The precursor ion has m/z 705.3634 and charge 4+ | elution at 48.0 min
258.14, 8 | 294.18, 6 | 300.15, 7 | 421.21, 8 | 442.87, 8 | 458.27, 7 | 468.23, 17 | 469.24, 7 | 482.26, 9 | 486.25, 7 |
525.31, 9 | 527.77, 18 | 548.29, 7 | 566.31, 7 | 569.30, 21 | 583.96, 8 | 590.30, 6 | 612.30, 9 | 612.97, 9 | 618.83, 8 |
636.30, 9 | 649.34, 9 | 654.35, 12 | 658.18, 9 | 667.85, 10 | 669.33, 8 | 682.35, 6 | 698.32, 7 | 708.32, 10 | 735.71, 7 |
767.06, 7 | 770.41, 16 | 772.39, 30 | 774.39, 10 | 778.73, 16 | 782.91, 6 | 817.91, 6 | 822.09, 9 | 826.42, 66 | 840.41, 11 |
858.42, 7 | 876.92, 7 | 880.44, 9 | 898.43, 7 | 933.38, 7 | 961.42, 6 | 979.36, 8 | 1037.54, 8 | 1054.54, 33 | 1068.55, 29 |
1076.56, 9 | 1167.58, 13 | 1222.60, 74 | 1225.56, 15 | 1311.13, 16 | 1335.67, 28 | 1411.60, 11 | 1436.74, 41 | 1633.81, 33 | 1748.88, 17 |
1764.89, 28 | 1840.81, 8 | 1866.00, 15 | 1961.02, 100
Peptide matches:
#1 SVAVEPTSSPVISQTIN[+0.9840]GEEVKPSPHK - 60%
Precursor neutral mass: 2817.424 Da
Interpreted peaks: [(258.14, "b3"), (300.15, "int. AVE"), (486.25, "b5"), (548.29, "y5-NH3"), (654.35, "y18^3+"), (774.39, "y14-NH3^2+"), (782.91, "y14^2+"), (817.91, "y15-NH3^2+"), (826.42, "y15^2+"), (840.41, "b9-H2O"), (858.42, "b9"), (1054.54, "b11"), (1167.58, "b23-NH3^2+"), (1222.60, "y11"), (1335.67, "y12"), (1436.74, "y13"), (1633.81, "y15-H2O"), (1764.89, "y16"), (1961.02, "y18")]

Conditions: The protease used was trypsin. Instrument = timsTOF Pro.